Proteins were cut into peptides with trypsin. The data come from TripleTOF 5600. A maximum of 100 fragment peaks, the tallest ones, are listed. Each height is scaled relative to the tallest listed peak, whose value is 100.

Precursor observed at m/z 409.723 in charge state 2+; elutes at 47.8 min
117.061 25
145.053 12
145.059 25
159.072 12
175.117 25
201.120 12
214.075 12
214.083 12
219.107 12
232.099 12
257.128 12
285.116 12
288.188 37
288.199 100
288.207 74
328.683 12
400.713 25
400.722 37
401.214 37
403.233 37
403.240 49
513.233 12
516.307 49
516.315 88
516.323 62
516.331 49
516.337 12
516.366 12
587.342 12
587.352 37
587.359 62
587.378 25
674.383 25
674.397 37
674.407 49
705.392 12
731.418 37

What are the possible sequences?
SGSALDLR (99%)

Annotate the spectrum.
145.059 is b2 | 175.117 is y1 | 214.083 is b3-H2O | 285.116 is b4-H2O | 288.207 is y2 | 400.713 is precursor-H2O++ | 401.214 is precursor-NH3++ | 403.233 is y3 | 513.233 is b6-H2O | 516.315 is y4 | 587.352 is y5 | 674.383 is y6 | 731.418 is y7

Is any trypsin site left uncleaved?
Zero missed sites.

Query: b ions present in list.
b2.

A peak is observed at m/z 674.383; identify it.
You are looking at y6 at m/z 674.383, which corresponds to the last 6 residues (SALDLR), charge 1+.